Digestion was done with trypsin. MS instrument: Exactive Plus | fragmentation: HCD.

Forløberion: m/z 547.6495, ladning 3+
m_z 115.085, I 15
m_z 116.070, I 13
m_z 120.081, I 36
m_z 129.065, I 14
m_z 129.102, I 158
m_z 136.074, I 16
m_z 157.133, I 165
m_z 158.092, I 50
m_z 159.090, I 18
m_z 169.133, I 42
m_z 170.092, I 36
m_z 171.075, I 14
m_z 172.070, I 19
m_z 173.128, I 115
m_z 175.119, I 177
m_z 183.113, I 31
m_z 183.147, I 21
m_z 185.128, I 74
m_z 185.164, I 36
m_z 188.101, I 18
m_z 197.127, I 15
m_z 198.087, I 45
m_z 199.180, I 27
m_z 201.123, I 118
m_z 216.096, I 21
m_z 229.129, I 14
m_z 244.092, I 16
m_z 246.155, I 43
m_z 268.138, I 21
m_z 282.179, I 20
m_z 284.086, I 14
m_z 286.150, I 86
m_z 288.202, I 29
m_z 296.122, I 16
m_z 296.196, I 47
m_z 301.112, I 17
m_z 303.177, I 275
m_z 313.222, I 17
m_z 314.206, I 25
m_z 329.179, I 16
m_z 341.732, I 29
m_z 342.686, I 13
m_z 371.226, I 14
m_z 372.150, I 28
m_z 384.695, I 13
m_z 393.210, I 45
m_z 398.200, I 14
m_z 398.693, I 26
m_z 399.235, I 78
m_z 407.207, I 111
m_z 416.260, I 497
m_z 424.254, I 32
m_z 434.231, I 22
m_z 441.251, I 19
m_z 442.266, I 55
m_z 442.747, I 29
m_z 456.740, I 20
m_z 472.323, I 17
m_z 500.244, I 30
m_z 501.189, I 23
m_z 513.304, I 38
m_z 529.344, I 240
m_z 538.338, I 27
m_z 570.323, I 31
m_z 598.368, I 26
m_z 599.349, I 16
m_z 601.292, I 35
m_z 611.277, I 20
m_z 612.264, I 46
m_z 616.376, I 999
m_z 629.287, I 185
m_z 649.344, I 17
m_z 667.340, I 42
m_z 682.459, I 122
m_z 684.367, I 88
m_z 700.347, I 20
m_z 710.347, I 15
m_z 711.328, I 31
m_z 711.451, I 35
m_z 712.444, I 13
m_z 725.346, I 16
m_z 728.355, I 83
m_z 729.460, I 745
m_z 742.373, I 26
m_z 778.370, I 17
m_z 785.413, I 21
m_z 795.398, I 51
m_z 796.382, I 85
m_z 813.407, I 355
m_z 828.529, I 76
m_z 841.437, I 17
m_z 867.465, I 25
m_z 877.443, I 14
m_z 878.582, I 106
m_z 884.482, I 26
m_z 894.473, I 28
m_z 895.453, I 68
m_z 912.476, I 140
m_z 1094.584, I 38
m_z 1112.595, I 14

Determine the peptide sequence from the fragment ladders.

For the precursor at m/z 547.6495 in charge state 3+, the neutral mass is 1639.927 Da.

The y ions, taken from the C-terminus, build up from water plus a proton (19.018):
y1 175.119: +156.101 = R
y2 246.155: +71.036 = A
y3 303.177: +57.022 = G
y4 416.260: +113.083 = L/I
y5 529.344: +113.084 = L/I
y6 616.376: +87.032 = S
y7 729.460: +113.084 = L/I
y8 828.529: +99.069 = V
Final y -> MH+: 812.40 = an unread stretch

Starting from a proton (1.007), the b series reads from the N-terminus:
b2 185.128: +184.121 = perhaps A + L/I (order unknown)
b3 313.222: +128.094 = K
b4 442.266: +129.044 = E
b5 513.304: +71.038 = A
b6 570.323: +57.019 = G
b7 684.367: +114.044 = N
b8 813.407: +129.040 = E
b9 912.476: +99.069 = V
b11 1112.595: +200.119 = perhaps L/I + S, or T + V (order unknown)

The steps fix [gap 184.121]KEAGNEVLSLLGAR, where a mass stands for residues that they leave open. L is written for L/I.

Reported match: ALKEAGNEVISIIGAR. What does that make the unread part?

184.121: AL, 184.121 by calculation
Total: 1639.926 Da calculated, 1639.927 Da from the precursor.

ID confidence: 99%
Peak identities: int AG (129.065), a2 (157.133), y1-NH3 (158.092), int GN (172.070), int IS-CO (173.128), y1 (175.119), int IS-H2O (183.113), b2 (185.128), int IS (201.123), int NE-CO (216.096), y2-NH3 (229.129), int NE (244.092), y2 (246.155), y3-NH3 (286.150), b3-NH3 (296.196), int GNE (301.112), y3 (303.177), b3 (313.222), int ISI (314.206), int KEA (329.179), b7++ (342.686), int LKE (371.226), int EAGN (372.150), b8-H2O++ (398.200), b8-NH3++ (398.693), y4-NH3 (399.235), b8++ (407.207), y4 (416.260), b4-H2O (424.254), b4 (442.266), b9++ (456.740), b5 (513.304), y5 (529.344), b6 (570.323), y6-H2O (598.368), y6-NH3 (599.349), y6 (616.376), b7-NH3 (667.340), b7 (684.367), y7-H2O (711.451), y7 (729.460), a8 (785.413), b8-H2O (795.398), b8-NH3 (796.382), b8 (813.407), y8 (828.529), a9 (884.482), b9-H2O (894.473), b9-NH3 (895.453), b9 (912.476), b11-H2O (1094.584), b11 (1112.595)